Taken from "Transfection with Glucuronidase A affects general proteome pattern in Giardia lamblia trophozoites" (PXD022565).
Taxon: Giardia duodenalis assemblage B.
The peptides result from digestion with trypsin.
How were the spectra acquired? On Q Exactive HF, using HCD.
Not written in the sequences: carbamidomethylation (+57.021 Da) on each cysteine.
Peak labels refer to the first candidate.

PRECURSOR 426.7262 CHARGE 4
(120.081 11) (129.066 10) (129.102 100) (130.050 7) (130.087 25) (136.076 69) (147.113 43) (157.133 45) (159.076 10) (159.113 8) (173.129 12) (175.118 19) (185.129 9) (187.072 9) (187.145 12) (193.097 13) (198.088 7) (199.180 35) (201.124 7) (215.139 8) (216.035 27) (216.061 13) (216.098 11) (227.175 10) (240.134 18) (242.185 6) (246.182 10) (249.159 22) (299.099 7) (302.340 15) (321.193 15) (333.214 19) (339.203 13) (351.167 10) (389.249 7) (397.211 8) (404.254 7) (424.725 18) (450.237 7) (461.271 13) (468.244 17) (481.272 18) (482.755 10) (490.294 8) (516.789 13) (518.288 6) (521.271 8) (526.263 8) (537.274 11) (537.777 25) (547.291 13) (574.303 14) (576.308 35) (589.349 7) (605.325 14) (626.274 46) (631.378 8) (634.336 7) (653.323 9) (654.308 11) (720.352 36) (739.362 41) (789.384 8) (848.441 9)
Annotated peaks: y1-H2O (129.102), y1 (147.113), y8 (720.352), y1-NH3 (130.087), y3 (333.214), b2-H2O (240.134), y10^2 (481.272), y9^2 (424.725), b4-H2O (468.244), y12^2 (574.303), y7 (605.325), b3-H2O (339.203), y5 (461.271), y11^2 (516.789), internal-SGA (216.098), b6-H2O (654.308), y2 (246.182), y9 (848.441), y4 (404.254), internal-SGA-H2O (198.088)
Candidate peptides: {"EKVEADALKDGSGASVK": "99%"}
PTMs: none
Formula: C71H122N20O28
Neutral mass: 1702.876 Da
Order not shown by the fragments: E1-A5, G11-S12